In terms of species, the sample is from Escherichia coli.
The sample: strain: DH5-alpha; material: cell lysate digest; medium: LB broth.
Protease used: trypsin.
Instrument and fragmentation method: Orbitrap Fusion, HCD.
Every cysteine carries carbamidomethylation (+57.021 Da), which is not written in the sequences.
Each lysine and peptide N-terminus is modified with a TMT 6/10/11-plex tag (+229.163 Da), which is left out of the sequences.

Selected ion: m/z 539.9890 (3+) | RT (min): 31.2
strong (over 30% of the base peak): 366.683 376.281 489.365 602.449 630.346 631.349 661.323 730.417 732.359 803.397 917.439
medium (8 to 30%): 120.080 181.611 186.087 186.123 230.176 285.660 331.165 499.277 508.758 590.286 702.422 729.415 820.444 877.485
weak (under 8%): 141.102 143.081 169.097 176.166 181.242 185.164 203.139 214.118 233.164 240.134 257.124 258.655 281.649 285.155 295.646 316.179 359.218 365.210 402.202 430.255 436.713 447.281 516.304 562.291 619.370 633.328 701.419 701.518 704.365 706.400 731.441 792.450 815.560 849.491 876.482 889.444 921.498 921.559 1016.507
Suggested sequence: EACAAANVLLK (0.99)
PTMs: only the fixed ones | Molecular formula: C65[13C]8H126N16[15N]2O20S | Calculated mass: 1616.9326 Da | Error: +7.8 ppm | Cleavages seen: 10 of 10 | From protein: Deoxyribose-phosphate aldolase (deoC, Q8XB36) | Order not fixed by the main ion series: none
Matched peaks: 376.281 is y1 | 489.365 is y2 | 602.449 is y3 | 701.518 is y4 | 815.560 is y5 | 359.218 is b1 | 430.255 is b2 | 590.286 is b3 | 661.323 is b4 | 732.359 is b5 | 803.397 is b6 | 917.439 is b7 | 1016.507 is b8 | 562.291 is a3 | 633.328 is a4 | 704.365 is a5 | 889.444 is a7 | 143.081 is internal AA | 186.087 is internal AN | 186.123 is internal NV-CO | 214.118 is internal NV | 257.124 is internal AAN | 285.155 is internal ANV